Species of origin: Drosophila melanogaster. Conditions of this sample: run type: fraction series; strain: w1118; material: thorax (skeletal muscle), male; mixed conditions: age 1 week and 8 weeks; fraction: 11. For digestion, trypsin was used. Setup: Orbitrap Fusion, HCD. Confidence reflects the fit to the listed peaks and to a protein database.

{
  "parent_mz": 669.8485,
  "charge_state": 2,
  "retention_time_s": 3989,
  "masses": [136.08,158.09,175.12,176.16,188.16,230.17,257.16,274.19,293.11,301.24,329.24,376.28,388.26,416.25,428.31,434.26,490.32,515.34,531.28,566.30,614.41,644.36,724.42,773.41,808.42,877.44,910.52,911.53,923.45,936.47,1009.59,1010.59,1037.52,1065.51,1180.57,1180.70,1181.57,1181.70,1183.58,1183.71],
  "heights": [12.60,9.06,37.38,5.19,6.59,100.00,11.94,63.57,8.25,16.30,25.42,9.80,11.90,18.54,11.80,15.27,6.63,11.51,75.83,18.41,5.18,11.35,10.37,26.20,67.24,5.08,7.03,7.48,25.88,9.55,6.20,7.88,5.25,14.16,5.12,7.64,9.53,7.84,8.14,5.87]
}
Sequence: [TMT6plex]-WDLEYEVR
Confidence: 0.99
Other possibilities: -
Theoretical neutral mass: 1337.6819 Da | Share of listed intensity explained: 72% | Measured neutral mass: 1337.682 Da | Order not fixed by the main ion series: none
Marked peaks: {"136.08": "immonium Y", "158.09": "y1-NH3", "175.12": "y1", "230.17": "whole tag", "257.16": "y2-NH3", "274.19": "y2", "293.11": "int EY", "388.26": "a1", "416.25": "b1", "531.28": "b2", "566.30": "y4", "644.36": "b3", "773.41": "b4", "808.42": "y6", "923.45": "y7", "936.47": "b5", "1037.52": "a6", "1065.51": "b6"}
Probable co-eluting peptide: [TMT6plex]-VVSVSFNK[TMT6plex] [z=2] - y1 376.28, b2 428.31, y2 490.32, b3 515.34, b4 614.41, y4 724.42, y6 910.52, y7 1009.59